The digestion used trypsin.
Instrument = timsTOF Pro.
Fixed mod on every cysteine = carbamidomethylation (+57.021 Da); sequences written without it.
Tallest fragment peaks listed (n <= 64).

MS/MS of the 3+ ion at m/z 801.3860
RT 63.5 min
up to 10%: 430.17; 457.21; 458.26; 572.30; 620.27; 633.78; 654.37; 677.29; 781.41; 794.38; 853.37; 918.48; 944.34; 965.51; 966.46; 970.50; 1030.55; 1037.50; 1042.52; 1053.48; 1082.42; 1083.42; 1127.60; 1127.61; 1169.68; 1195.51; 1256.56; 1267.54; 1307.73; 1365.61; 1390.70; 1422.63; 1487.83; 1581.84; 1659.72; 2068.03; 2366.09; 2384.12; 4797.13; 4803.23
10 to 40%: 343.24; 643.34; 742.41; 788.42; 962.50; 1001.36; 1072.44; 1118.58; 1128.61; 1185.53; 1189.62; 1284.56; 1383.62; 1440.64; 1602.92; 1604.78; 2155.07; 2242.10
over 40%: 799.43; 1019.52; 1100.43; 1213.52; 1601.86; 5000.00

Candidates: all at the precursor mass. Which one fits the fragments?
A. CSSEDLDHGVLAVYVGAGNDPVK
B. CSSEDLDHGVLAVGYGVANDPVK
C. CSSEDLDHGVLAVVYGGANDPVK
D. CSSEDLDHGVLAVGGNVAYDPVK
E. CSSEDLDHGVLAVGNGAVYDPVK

The answer is B. Matched b and y ions: 15 for A, 20 for B, 16 for C, 16 for D and 16 for E.

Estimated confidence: very strong, 99%
Matched peaks: 343.24: y3 | 458.26: y4 | 572.30: y5 | 633.78: b12-H2O^2 | 643.34: y6 | 742.41: y7 | 799.43: y8 | 944.34: b8 | 962.50: y9 | 1001.36: b9 | 1019.52: y10 | 1072.44: a10 | 1082.42: b10-H2O | 1100.43: b10 | 1118.58: y11 | 1185.53: a11 | 1189.62: y12 | 1195.51: b11-H2O | 1213.52: b11 | 1256.56: a12 | 1284.56: b12 | 1365.61: b13-H2O | 1383.62: b13 | 1422.63: b14-H2O | 1440.64: b14 | 2068.03: y20 | 2155.07: y21 | 2242.10: y22